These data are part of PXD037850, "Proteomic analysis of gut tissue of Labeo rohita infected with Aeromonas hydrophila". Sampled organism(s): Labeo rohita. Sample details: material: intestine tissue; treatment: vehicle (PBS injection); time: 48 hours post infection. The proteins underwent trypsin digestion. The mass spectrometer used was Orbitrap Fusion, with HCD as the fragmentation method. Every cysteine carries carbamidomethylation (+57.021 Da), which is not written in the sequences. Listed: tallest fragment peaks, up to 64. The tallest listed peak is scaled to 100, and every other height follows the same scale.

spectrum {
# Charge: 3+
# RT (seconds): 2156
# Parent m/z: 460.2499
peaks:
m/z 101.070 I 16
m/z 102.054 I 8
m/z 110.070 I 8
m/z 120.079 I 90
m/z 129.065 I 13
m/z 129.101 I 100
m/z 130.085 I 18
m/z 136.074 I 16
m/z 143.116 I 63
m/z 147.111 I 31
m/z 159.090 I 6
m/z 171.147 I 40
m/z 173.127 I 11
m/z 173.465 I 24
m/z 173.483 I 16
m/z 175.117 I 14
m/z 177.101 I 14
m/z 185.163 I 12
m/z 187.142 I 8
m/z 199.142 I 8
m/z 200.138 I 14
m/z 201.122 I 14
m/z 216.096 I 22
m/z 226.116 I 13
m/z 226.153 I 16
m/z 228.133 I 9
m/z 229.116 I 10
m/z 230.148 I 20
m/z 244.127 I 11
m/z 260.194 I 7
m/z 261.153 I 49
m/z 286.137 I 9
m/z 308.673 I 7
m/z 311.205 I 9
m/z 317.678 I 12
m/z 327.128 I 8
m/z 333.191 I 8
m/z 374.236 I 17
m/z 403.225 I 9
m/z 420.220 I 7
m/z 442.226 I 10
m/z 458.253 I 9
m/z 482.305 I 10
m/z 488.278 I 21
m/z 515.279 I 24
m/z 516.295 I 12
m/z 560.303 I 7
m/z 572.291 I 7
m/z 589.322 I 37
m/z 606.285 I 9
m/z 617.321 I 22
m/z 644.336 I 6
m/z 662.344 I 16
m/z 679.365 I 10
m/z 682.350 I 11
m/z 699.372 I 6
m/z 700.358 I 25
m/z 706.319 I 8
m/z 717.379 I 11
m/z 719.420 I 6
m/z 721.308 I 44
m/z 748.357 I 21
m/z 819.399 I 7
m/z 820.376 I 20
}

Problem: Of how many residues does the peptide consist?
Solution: Its length is 12 residues.

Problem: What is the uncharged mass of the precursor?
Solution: The neutral mass is 1377.728 Da, from (m/z − 1.00728) × 3.

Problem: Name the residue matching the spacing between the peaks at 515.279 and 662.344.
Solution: The separation is 147.065, consistent with phenylalanine (F) at residue mass 147.068.

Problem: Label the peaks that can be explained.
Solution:
m/z 147.111: y1
m/z 261.153: y2
m/z 374.236: y3
m/z 488.278: y4
m/z 589.322: y5
m/z 717.379: y6
m/z 230.148: b2
m/z 458.253: b4
m/z 515.279: b5
m/z 662.344: b6
m/z 129.101: y1-H2O
m/z 130.085: y1-NH3
m/z 244.127: y2-NH3
m/z 699.372: y6-H2O
m/z 700.358: y6-NH3
m/z 311.205: b3-H2O
m/z 644.336: b6-H2O
m/z 286.137: internal VEG
m/z 101.070: Imm-Q
m/z 102.054: Imm-E
m/z 120.079: Imm-F

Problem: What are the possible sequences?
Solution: TKVEGFQTNINK - 0.99

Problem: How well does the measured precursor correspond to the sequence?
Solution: Compared with the calculated m/z (460.2490), the error amounts to +1.9 ppm.

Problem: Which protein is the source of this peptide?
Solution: Proteasome activator complex subunit 2 (ROHU_016019, A0A498NMM5), residues 128 to 139; it is shared, with other genes numbering 1.

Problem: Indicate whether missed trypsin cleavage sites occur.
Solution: Missed cleavage count: 1; located after K2.